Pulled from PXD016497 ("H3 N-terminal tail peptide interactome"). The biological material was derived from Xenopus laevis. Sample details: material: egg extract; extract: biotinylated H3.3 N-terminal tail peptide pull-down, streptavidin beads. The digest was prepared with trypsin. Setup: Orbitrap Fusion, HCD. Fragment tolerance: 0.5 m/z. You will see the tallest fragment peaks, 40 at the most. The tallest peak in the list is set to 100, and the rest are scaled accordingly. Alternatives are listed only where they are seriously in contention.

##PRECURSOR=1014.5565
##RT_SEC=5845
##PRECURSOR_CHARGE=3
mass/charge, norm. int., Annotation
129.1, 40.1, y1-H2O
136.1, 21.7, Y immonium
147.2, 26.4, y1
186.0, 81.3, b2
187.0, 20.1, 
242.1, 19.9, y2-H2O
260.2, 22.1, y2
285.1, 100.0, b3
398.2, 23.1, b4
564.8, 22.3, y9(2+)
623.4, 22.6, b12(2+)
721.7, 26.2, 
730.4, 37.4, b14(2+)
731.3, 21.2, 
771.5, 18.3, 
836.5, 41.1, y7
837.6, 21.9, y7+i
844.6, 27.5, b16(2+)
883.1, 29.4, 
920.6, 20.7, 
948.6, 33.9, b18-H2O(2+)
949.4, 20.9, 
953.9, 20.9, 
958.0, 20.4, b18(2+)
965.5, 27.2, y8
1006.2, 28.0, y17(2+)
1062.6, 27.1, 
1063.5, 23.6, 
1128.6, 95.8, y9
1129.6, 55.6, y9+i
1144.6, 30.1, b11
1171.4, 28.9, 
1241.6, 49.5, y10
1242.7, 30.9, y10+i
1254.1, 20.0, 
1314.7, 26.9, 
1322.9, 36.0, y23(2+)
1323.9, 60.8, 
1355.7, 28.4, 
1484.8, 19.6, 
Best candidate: GQVLPAHTLLNTVDVELIYEGEKYVLK [confident, 99%]
Calculated mass: 3040.6485 Da | Cleavages seen: 14 of 26 | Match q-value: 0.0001 | Protein: acetyl-CoA carboxylase (acaca.S, A0A1L8H7I7) | Location: 658-684 | Residues the ladder does not order: G1-Q2, P5-L10, V13-D14, V15-E16, G21-V25